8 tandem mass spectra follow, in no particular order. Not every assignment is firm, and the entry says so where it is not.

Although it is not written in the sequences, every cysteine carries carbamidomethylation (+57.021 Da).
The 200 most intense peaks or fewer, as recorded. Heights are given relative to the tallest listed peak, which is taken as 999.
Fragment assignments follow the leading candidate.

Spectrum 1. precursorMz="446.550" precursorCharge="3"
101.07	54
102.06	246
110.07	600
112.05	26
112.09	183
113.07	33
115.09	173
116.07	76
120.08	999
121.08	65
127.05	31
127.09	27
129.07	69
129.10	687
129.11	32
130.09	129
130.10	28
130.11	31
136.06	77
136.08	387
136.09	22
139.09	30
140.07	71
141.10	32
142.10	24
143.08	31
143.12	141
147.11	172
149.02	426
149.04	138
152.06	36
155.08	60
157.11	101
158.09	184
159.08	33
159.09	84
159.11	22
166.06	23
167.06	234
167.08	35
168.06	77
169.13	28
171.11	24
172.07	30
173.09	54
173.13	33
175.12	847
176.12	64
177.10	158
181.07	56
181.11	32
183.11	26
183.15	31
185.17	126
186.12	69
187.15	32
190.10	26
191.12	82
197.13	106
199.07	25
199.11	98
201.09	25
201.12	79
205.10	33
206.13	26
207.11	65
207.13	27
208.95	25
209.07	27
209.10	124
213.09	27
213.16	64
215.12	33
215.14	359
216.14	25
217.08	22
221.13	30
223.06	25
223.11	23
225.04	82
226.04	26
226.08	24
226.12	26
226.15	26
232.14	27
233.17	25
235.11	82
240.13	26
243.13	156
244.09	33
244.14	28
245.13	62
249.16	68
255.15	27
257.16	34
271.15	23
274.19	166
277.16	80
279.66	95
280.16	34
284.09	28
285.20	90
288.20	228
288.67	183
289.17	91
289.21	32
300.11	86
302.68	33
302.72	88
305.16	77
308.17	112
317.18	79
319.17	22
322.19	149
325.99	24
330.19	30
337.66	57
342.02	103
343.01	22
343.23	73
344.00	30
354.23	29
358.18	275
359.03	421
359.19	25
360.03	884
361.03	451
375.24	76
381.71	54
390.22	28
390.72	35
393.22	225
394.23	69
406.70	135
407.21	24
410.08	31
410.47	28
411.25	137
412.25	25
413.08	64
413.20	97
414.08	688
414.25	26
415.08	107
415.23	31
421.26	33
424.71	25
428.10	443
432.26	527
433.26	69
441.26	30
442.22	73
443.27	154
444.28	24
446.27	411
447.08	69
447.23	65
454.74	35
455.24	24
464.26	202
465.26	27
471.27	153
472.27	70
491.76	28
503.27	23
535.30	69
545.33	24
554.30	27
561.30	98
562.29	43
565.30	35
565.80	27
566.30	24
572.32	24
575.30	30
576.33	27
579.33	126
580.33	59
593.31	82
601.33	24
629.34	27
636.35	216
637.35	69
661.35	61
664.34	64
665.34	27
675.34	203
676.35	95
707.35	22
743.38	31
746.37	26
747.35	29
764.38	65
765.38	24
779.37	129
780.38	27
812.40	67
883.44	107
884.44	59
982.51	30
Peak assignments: [(175.12, "y(1)"), (274.19, "y(2)"), (375.24, "y(3)"), (432.26, "y(4)"), (579.33, "y(5)"), (636.35, "y(6)"), (285.20, "b(2)"), (157.11, "y(1)-18"), (158.09, "y(1)-17"), (257.16, "y(2)-17"), (414.25, "y(4)-18"), (415.23, "y(4)-17"), (354.23, "b(3)-18"), (441.26, "b(4)-98"), (221.13, "b(4)-98^2"), (661.35, "b(6)-98"), (129.11, "a(1)"), (112.09, "imm R-17"), (120.08, "imm F"), (136.08, "imm Y"), (121.08, "imm F isotope"), (176.12, "y(1) isotope"), (433.26, "y(4) isotope"), (580.33, "y(5) isotope"), (637.35, "y(6) isotope")]
Candidates, best first:
  RKSS(ph)YGFGTVR | toss-up
  RKS(ph)SYGFGTVR | long shot
The site of the modification is ambiguous.

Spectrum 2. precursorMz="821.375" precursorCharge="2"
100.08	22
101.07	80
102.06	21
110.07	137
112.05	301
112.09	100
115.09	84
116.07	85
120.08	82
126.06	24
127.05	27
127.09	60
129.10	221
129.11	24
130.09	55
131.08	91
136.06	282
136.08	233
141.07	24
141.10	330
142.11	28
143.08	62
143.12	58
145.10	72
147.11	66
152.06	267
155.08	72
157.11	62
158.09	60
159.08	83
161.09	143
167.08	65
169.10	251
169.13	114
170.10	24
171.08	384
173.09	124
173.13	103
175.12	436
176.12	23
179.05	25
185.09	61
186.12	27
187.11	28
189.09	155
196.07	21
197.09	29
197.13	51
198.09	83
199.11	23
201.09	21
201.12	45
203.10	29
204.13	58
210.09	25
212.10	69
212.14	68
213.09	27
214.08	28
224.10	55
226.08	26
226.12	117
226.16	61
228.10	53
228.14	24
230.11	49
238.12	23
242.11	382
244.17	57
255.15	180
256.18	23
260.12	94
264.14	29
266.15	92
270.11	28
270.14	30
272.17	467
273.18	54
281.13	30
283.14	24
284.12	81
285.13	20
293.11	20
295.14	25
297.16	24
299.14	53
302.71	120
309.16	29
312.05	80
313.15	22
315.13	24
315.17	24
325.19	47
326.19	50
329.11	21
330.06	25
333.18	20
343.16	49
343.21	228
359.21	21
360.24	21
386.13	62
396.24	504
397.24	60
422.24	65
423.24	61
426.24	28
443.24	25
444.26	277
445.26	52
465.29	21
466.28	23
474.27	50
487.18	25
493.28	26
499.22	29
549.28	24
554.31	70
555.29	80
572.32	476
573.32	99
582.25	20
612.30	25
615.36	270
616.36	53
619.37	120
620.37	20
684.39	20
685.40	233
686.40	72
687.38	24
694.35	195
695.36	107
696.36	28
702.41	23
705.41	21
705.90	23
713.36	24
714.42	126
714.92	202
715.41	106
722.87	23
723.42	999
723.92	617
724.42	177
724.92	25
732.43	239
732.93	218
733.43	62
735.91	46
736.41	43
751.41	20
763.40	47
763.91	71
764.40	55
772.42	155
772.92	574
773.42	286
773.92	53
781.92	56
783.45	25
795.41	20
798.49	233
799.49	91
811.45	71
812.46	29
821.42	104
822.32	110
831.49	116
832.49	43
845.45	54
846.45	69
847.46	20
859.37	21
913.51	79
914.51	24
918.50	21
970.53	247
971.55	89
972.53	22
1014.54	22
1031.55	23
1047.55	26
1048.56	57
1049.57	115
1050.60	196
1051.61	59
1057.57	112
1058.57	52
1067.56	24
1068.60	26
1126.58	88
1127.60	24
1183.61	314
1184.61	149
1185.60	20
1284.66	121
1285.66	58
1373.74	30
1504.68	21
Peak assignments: [(175.12, "y(1)"), (272.17, "y(2)"), (343.21, "y(3)"), (444.26, "y(4)"), (572.32, "y(5)"), (685.40, "y(6)"), (798.49, "y(7)"), (913.51, "y(8)"), (970.53, "y(9)"), (1057.57, "y(10)"), (189.09, "b(2)"), (260.12, "b(3)"), (157.11, "y(1)-18"), (158.09, "y(1)-17"), (255.15, "y(2)-17"), (326.19, "y(3)-17"), (426.24, "y(4)-18"), (554.31, "y(5)-18"), (555.29, "y(5)-17"), (1126.58, "y(11)-98"), (1183.61, "y(12)-98"), (1284.66, "y(13)-98"), (171.08, "b(2)-18"), (242.11, "b(3)-18"), (343.16, "b(4)-18"), (859.37, "b(10)-98"), (161.09, "a(2)"), (212.10, "internal ATG-18"), (230.11, "internal ATG"), (270.14, "internal TAP"), (101.07, "imm Q"), (112.09, "imm R-17"), (129.11, "imm R"), (176.12, "y(1) isotope"), (273.18, "y(2) isotope"), (445.26, "y(4) isotope"), (573.32, "y(5) isotope"), (686.40, "y(6) isotope"), (799.49, "y(7) isotope"), (914.51, "y(8) isotope"), (971.55, "y(9) isotope"), (1058.57, "y(10) isotope"), (1127.60, "y(11)-98 isotope"), (1184.61, "y(12)-98 isotope"), (1185.60, "y(12)-98 2nd isotope"), (1285.66, "y(13)-98 isotope")]
Candidates, best first:
  TSATGS(ph)SGDLIQTAPR | very likely
Modifications: phosphorylation on S6
Chemical formula: C63H109N20O29P

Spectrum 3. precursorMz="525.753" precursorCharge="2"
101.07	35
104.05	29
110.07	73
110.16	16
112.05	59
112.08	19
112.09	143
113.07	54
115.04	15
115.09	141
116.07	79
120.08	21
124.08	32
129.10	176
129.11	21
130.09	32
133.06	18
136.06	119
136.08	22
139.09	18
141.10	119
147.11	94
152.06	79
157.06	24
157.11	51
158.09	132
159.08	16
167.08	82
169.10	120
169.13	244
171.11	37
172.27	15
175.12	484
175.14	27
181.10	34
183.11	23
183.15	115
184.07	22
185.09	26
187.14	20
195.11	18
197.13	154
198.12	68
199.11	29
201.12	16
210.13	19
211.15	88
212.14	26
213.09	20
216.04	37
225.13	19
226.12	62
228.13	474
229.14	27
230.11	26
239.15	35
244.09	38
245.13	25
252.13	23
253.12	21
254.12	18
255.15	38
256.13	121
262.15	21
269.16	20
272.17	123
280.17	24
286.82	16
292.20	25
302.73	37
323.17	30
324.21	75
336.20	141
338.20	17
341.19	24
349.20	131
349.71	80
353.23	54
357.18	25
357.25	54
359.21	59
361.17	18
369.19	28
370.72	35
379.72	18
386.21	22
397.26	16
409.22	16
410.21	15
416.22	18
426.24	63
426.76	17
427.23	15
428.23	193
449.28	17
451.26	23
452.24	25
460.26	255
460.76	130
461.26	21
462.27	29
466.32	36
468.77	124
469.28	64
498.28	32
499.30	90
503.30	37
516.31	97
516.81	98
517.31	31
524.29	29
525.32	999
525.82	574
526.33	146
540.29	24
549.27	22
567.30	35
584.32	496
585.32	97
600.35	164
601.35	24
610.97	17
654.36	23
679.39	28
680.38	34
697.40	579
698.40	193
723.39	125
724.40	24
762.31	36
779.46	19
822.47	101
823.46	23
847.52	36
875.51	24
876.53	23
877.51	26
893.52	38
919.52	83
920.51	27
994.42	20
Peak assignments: [(175.12, "y(1)"), (272.17, "y(2)"), (386.21, "y(3)"), (499.30, "y(4)"), (600.35, "y(5)"), (697.40, "y(6)"), (349.20, "y(6)^2"), (157.11, "y(1)-18"), (158.09, "y(1)-17"), (255.15, "y(2)-17"), (369.19, "y(3)-17"), (679.39, "y(6)-18"), (680.38, "y(6)-17"), (157.06, "b(2)-98"), (256.13, "b(3)-98"), (762.31, "b(7)-17"), (426.24, "internal PTLN"), (112.09, "imm R-17"), (129.11, "imm R"), (349.71, "y(6)^2 isotope"), (601.35, "y(5) isotope"), (698.40, "y(6) isotope")]
Candidates, best first:
  SS(ph)VPTLNPR | likely
  S(ph)SVPTLNPR | long shot
The site of the modification is ambiguous.

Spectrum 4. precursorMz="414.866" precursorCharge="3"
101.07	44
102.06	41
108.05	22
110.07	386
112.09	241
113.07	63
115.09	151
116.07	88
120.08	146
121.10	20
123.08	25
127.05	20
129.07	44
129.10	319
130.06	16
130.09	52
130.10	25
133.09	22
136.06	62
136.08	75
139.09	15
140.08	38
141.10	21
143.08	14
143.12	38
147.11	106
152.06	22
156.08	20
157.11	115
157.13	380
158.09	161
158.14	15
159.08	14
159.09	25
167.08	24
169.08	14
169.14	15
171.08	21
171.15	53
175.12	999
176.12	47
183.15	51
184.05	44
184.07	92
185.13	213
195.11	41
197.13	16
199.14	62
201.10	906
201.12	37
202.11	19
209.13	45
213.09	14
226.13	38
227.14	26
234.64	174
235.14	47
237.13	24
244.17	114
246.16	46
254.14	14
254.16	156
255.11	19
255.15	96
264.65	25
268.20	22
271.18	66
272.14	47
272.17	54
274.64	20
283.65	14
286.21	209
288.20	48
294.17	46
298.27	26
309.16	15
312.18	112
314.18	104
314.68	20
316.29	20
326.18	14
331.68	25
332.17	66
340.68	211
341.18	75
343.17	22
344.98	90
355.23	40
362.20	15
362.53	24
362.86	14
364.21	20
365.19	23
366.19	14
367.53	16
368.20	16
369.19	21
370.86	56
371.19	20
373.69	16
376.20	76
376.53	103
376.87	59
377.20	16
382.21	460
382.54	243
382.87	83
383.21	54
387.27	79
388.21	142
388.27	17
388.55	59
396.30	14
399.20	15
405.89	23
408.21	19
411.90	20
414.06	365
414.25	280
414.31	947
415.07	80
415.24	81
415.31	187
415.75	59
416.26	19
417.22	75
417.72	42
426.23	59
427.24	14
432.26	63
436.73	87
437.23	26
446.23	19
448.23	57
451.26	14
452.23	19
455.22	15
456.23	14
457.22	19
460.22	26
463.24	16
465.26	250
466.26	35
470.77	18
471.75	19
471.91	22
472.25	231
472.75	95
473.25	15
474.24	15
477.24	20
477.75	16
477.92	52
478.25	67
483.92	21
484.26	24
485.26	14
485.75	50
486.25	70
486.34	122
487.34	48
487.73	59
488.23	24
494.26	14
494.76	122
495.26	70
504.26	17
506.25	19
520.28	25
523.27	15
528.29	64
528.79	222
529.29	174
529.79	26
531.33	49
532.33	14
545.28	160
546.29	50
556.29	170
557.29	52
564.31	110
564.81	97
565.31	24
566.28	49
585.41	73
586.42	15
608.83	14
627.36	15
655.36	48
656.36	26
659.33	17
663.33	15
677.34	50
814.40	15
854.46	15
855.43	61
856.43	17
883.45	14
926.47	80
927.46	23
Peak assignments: [(175.12, "y(1)"), (312.18, "y(2)"), (234.64, "y(3)^2"), (340.68, "y(5)^2"), (254.16, "b(2)"), (157.11, "y(1)-18"), (158.09, "y(1)-17"), (294.17, "y(2)-18"), (451.26, "y(3)-17"), (226.13, "y(3)-17^2"), (566.28, "y(4)-17"), (283.65, "y(4)-17^2"), (663.33, "y(5)-17"), (331.68, "y(5)-18^2"), (332.17, "y(5)-17^2"), (446.23, "y(7)-98^2"), (494.76, "y(8)-98^2"), (237.13, "b(2)-17"), (364.21, "b(3)-18"), (365.19, "b(3)-17"), (465.26, "b(4)-98"), (677.34, "b(6)-98"), (417.22, "b(7)-98^2"), (485.75, "b(8)-98^2"), (369.19, "internal PDR"), (506.25, "internal PDRH"), (101.07, "imm Q"), (110.07, "imm H"), (112.09, "imm R-17"), (176.12, "y(1) isotope"), (235.14, "y(3)^2 isotope"), (341.18, "y(5)^2 isotope"), (417.72, "b(7)-98^2 isotope"), (466.26, "b(4)-98 isotope"), (495.26, "y(8)-98^2 isotope")]
Candidates, best first:
  RPQT(ph)PDRHR | near certain
Modifications: phosphorylation on T4
Chemical formula: C47H80N21O17P

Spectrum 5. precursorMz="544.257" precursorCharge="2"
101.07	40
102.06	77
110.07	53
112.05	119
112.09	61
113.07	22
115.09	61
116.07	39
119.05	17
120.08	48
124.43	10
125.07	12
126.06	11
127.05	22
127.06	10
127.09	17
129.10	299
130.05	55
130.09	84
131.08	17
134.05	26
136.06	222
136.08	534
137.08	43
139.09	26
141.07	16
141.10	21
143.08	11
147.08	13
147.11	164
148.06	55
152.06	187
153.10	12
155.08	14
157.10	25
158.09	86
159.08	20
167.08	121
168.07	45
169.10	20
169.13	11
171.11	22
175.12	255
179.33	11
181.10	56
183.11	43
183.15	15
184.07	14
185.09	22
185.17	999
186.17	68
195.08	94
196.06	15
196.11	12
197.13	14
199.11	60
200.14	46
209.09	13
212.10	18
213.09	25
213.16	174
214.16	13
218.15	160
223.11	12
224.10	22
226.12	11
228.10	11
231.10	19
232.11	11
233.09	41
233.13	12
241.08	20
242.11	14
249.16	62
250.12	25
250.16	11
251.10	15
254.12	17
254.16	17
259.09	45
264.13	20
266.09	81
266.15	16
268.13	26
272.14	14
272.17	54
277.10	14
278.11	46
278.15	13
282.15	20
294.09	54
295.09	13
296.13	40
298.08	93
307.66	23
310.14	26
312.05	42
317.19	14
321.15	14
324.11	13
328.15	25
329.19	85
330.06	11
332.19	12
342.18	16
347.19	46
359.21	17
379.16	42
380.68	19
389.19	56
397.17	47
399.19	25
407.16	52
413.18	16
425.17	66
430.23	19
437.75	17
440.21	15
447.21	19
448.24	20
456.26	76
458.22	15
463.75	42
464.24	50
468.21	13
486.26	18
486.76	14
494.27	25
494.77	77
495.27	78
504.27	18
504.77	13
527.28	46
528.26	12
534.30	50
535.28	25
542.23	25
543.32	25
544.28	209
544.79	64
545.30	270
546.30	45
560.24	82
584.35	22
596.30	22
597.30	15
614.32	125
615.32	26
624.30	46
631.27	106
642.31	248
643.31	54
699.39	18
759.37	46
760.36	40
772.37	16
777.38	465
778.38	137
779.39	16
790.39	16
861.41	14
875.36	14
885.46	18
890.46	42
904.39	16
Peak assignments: [(147.11, "y(1)"), (218.15, "y(2)"), (347.19, "y(3)"), (448.24, "y(4)"), (875.36, "y(7)"), (213.16, "b(2)"), (129.10, "y(1)-18"), (130.09, "y(1)-17"), (200.14, "y(2)-18"), (329.19, "y(3)-18"), (430.23, "y(4)-18"), (527.28, "y(5)-18"), (614.32, "y(6)-98"), (307.66, "y(6)-98^2"), (777.38, "y(7)-98"), (389.19, "y(7)-98^2"), (890.46, "y(8)-98"), (185.17, "a(2)"), (495.27, "p-98^2"), (171.11, "internal PT-28"), (181.10, "internal PT-18"), (199.11, "internal PT"), (213.09, "internal TE-18"), (231.10, "internal TE"), (310.14, "internal PTE-18"), (328.15, "internal PTE"), (399.19, "internal PTEA"), (102.06, "imm E"), (136.08, "imm Y"), (137.08, "imm Y isotope"), (186.17, "a(2) isotope"), (214.16, "b(2) isotope"), (615.32, "y(6)-98 isotope"), (778.38, "y(7)-98 isotope"), (779.39, "y(7)-98 2nd isotope")]
Candidates, best first:
  VIYS(ph)PTEAK | near certain
Modifications: phosphorylation on S4
Chemical formula: C46H75N10O18P

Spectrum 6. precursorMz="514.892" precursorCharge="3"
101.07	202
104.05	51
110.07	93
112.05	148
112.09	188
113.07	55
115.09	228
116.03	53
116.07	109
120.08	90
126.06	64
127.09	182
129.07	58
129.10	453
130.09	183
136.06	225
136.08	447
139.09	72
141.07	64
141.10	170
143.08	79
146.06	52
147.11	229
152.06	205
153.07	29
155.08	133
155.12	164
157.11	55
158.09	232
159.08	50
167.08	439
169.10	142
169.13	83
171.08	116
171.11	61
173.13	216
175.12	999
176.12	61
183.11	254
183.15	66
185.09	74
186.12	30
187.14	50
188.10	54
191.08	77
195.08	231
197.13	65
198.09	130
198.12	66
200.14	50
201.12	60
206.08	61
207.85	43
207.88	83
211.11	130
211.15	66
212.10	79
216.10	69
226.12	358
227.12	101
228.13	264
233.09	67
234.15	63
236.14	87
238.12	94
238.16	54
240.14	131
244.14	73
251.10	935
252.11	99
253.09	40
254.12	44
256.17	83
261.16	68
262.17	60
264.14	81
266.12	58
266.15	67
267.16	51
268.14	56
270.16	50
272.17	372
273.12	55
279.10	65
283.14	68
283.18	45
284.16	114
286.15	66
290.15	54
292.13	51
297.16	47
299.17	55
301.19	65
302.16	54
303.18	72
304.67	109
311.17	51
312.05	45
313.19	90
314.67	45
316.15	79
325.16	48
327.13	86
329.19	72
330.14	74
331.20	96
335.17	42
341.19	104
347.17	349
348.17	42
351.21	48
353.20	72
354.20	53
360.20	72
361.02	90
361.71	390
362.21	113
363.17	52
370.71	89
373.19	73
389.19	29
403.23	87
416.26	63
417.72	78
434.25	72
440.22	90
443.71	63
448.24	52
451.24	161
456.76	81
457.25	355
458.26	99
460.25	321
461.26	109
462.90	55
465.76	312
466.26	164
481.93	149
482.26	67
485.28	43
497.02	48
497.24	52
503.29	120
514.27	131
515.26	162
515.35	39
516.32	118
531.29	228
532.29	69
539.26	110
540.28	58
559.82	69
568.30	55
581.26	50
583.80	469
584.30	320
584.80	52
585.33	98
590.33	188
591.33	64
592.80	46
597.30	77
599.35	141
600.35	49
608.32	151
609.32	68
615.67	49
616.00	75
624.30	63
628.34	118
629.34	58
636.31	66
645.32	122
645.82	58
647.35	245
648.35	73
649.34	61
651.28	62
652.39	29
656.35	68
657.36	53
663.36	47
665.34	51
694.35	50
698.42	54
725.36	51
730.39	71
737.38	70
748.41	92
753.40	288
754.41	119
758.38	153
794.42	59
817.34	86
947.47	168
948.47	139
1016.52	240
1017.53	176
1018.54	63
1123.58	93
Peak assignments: [(175.12, "y(1)"), (290.15, "y(2)"), (347.17, "y(3)"), (460.25, "y(4)"), (531.29, "y(5)"), (266.15, "y(5)^2"), (628.34, "y(6)"), (314.67, "y(6)^2"), (279.10, "b(2)"), (651.28, "b(5)"), (157.11, "y(1)-18"), (158.09, "y(1)-17"), (273.12, "y(2)-17"), (330.14, "y(3)-17"), (794.42, "y(8)-98"), (540.28, "y(10)-98^2"), (583.80, "y(11)-98^2"), (817.34, "b(7)-98"), (251.10, "a(2)"), (373.19, "internal SRE"), (112.09, "imm R-17"), (136.08, "imm Y"), (176.12, "y(1) isotope"), (252.11, "a(2) isotope"), (348.17, "y(3) isotope"), (461.26, "y(4) isotope"), (532.29, "y(5) isotope"), (584.30, "y(11)-98^2 isotope"), (584.80, "y(11)-98^2 2nd isotope"), (629.34, "y(6) isotope")]
Candidates, best first:
  DYSREPS(ph)PALGDR | very likely
  DYS(ph)REPSPALGDR | long shot
The site of the modification is ambiguous.
Modifications: phosphorylation on S7
Chemical formula: C61H96N19O26P

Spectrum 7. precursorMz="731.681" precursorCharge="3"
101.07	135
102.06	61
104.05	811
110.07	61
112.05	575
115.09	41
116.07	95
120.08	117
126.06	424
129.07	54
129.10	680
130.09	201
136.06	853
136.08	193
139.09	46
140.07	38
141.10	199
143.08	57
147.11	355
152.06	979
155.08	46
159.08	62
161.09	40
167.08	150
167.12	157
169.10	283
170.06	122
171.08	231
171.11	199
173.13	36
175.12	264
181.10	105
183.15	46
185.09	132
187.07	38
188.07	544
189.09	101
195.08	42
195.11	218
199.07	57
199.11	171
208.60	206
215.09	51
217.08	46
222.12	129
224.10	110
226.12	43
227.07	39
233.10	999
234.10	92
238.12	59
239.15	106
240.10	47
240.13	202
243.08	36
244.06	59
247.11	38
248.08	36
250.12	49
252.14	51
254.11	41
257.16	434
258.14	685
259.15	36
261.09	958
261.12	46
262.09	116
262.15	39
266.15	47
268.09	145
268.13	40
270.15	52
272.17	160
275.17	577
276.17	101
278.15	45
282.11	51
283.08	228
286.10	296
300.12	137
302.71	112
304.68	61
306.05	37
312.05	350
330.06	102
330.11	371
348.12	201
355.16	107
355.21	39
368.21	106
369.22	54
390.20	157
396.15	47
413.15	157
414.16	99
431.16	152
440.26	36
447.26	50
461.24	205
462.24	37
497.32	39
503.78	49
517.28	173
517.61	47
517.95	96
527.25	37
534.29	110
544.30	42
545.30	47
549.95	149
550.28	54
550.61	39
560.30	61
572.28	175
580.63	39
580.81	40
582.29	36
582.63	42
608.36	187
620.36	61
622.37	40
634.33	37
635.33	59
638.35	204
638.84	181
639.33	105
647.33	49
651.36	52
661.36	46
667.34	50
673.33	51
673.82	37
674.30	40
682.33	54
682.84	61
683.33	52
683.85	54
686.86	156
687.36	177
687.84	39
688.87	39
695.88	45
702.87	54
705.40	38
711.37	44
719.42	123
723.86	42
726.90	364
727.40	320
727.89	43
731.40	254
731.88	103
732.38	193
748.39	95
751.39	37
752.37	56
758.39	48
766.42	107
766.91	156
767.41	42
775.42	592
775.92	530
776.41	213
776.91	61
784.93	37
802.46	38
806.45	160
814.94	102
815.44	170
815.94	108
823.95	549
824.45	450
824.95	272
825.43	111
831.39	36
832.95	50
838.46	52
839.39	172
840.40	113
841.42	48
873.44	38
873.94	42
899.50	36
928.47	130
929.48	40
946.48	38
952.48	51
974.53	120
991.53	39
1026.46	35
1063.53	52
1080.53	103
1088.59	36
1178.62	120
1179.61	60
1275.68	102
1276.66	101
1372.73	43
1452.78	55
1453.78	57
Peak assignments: [(147.11, "y(1)"), (275.17, "y(2)"), (390.20, "y(3)"), (461.24, "y(4)"), (560.30, "y(5)"), (661.36, "y(6)"), (748.39, "y(7)"), (1026.46, "y(9)"), (261.09, "b(2)"), (348.12, "b(3)"), (129.10, "y(1)-18"), (130.09, "y(1)-17"), (257.16, "y(2)-18"), (258.14, "y(2)-17"), (928.47, "y(9)-98"), (682.84, "y(12)-18^2"), (1452.78, "y(14)-98"), (726.90, "y(14)-98^2"), (775.42, "y(15)-98^2"), (823.95, "y(16)-98^2"), (243.08, "b(2)-18"), (330.11, "b(3)-18"), (431.16, "b(4)-18"), (233.10, "a(2)"), (252.14, "internal PAT-18"), (266.15, "internal PPA"), (270.15, "internal PAT"), (620.36, "internal PPPATR"), (622.37, "internal PPATRV"), (101.07, "imm Q"), (102.06, "imm E"), (104.05, "imm M"), (234.10, "a(2) isotope"), (259.15, "y(2)-17 isotope"), (262.09, "b(2) isotope"), (276.17, "y(2) isotope"), (462.24, "y(4) isotope"), (683.33, "y(12)-18^2 isotope"), (683.85, "y(12)-18^2 2nd isotope"), (727.40, "y(14)-98^2 isotope"), (727.89, "y(14)-98^2 2nd isotope"), (775.92, "y(15)-98^2 isotope"), (776.41, "y(15)-98^2 2nd isotope"), (776.91, "y(15)-98^2 3rd isotope"), (824.45, "y(16)-98^2 isotope"), (824.95, "y(16)-98^2 2nd isotope"), (929.48, "y(9)-98 isotope"), (1453.78, "y(14)-98 isotope")]
Candidates, best first:
  MESTPPPATRVPT(ph)STVADQK | likely
  MESTPPPATRVPTS(ph)TVADQK | long shot
  MESTPPPAT(ph)RVPTSTVADQK | long shot
The site of the modification is ambiguous.

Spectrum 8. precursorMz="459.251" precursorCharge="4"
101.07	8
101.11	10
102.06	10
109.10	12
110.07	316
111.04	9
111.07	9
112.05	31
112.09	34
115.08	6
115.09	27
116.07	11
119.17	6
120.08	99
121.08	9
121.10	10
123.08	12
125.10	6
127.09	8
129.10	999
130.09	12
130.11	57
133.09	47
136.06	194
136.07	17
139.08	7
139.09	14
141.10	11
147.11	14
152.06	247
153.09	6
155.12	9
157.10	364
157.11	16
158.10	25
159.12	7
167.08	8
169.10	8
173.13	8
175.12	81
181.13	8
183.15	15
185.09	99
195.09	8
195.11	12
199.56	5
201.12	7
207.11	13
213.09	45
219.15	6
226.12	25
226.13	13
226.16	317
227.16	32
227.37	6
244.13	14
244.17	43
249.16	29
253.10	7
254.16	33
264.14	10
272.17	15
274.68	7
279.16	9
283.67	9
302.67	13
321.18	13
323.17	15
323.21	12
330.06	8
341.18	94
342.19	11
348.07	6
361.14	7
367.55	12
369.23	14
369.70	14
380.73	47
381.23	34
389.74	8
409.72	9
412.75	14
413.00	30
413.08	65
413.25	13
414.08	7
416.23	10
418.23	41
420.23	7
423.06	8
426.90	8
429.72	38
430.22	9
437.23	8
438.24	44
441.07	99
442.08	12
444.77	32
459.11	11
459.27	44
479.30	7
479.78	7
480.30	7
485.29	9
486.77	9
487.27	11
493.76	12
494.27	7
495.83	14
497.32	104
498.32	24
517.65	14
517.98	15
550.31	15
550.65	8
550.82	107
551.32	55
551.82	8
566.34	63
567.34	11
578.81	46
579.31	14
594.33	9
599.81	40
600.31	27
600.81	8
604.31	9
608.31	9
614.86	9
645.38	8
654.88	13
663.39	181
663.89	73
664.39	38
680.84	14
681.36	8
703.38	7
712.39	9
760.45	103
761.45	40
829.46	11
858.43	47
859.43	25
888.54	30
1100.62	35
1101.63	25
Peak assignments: [(147.11, "y(1)"), (244.17, "y(2)"), (497.32, "y(4)"), (249.16, "y(4)^2"), (858.43, "y(7)"), (429.72, "y(7)^2"), (493.76, "y(8)^2"), (599.81, "y(10)^2"), (712.39, "y(12)^2"), (550.31, "y(14)^3"), (185.09, "b(2)"), (254.16, "b(5)^2"), (129.10, "y(1)-18"), (130.09, "y(1)-17"), (226.16, "y(2)-18"), (566.34, "y(5)-98"), (283.67, "y(5)-98^2"), (663.39, "y(6)-98"), (760.45, "y(7)-98"), (380.73, "y(7)-98^2"), (888.54, "y(8)-98"), (444.77, "y(8)-98^2"), (1100.62, "y(10)-98"), (550.82, "y(10)-98^2"), (614.86, "y(11)-98^2"), (703.38, "y(12)-18^2"), (167.08, "b(2)-18"), (264.14, "b(3)-18"), (829.46, "b(8)-18"), (479.78, "b(9)-17^2"), (157.10, "a(2)"), (323.21, "internal PPK"), (341.18, "internal KPD"), (438.24, "internal PKPD"), (101.11, "imm K"), (112.09, "imm R-17"), (130.11, "y(1)-18 isotope"), (158.10, "a(2) isotope"), (227.16, "y(2)-18 isotope"), (342.19, "internal KPD isotope"), (381.23, "y(7)-98^2 isotope"), (430.22, "y(7)^2 isotope"), (494.27, "y(8)^2 isotope"), (498.32, "y(4) isotope"), (550.65, "y(14)^3 isotope"), (551.32, "y(10)-98^2 isotope"), (551.82, "y(10)-98^2 2nd isotope"), (567.34, "y(5)-98 isotope"), (600.31, "y(10)^2 isotope"), (600.81, "y(10)^2 2nd isotope"), (664.39, "y(6)-98 isotope"), (761.45, "y(7)-98 isotope"), (859.43, "y(7) isotope"), (1101.63, "y(10)-98 isotope")]
Candidates, best first:
  SPPKPKPDKPPS(ph)PRPK as its M+1 isotope | near certain
Modifications: phosphorylation on S12
Chemical formula: C80H134N23O24P

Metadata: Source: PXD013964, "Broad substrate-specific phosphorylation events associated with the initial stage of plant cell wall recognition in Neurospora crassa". Taxon: Neurospora crassa. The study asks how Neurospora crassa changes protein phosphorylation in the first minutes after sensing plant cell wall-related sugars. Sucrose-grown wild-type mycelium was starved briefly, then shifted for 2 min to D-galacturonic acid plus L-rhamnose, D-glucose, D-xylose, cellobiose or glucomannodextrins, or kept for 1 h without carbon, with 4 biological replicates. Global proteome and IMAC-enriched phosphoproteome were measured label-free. Instrument of acquisition: Q Exactive.